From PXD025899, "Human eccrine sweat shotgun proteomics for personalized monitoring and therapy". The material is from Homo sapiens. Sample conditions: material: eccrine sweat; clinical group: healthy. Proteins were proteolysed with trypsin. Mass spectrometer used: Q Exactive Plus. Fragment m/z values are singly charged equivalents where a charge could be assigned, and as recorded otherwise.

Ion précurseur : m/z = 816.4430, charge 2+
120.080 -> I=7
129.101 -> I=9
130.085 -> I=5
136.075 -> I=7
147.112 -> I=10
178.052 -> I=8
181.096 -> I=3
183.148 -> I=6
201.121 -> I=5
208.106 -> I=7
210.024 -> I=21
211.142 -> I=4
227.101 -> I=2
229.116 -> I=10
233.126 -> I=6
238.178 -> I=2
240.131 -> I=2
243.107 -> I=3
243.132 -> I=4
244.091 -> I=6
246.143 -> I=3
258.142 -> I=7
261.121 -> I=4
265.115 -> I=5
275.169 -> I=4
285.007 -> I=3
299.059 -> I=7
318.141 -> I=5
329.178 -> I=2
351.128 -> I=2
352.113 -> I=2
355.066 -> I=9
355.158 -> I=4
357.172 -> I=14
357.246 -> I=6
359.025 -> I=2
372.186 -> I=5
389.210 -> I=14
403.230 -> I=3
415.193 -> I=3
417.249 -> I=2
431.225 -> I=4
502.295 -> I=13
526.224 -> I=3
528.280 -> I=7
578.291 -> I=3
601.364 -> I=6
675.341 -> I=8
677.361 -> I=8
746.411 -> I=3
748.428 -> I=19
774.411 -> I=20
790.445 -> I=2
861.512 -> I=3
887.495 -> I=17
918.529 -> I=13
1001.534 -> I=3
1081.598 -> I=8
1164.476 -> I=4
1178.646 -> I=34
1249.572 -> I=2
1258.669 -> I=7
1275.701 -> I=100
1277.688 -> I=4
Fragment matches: y1 = 147.112; y2 = 275.169; y3 = 389.210; y4 = 502.295; y5 = 601.364; y6 = 748.428; y7 = 861.512; y8 = 918.529; y9 = 1081.598; y10 = 1178.646; y11 = 1275.701; b2 = 229.116; b3 = 357.172; y1-18 = 129.101; y1-17 = 130.085; y2-17 = 258.142; y3-17 = 372.186; y11-17 = 1258.669; a2 = 201.121; a3 = 329.178; PY-28 internal = 233.126; NQ internal = 243.107; DQ internal = 244.091; PY internal = 261.121; PYG internal = 318.141; PPYG internal = 415.193; GIFV internal = 417.249; PYGI internal = 431.225; PPYGI internal = 528.280; PYGIF internal = 578.291; PPYGIF internal = 675.341; PYGIFV internal = 677.361; imm(F) = 120.080; imm(Y) = 136.075
Hits:
1. IDQPPYGIFVINQK, 99%
Mods: none; Elemental formula: C77H118N18O21; Error: -0.3 ppm; Backbone bonds with an ion: 12 of 13; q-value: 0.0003; Observed mass: 1630.871 Da; Order taken from the database: I1-D2